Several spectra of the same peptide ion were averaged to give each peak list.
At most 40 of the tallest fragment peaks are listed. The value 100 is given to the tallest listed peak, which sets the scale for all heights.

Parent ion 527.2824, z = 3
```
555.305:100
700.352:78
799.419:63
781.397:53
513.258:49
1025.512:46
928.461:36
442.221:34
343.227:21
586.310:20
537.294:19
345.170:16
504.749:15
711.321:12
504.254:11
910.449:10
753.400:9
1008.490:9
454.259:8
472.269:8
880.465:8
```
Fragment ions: 343.227: y3, 472.269: y4, 586.310: y5, 700.352: y6, 799.419: y7, 928.461: y8, 1025.512: y9, 513.258: y9 2+, 345.170: b3, 442.221: b4, 555.305: b5, 781.397: b7, 880.465: b8, 454.259: y4-H2O, 910.449: y8-H2O, 1008.490: y9-NH3, 504.254: y9-H2O 2+, 504.749: y9-NH3 2+, 537.294: b5-H2O, 753.400: a7
Match: KSEPIPEVNNEPVK
Est. probability: 0.99
Mods: none
Explained intensity: 98%
Residues the ladder does not order: K1-E3, P12-K14

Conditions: This one is from Zea mays. The experiment used CID for fragmentation.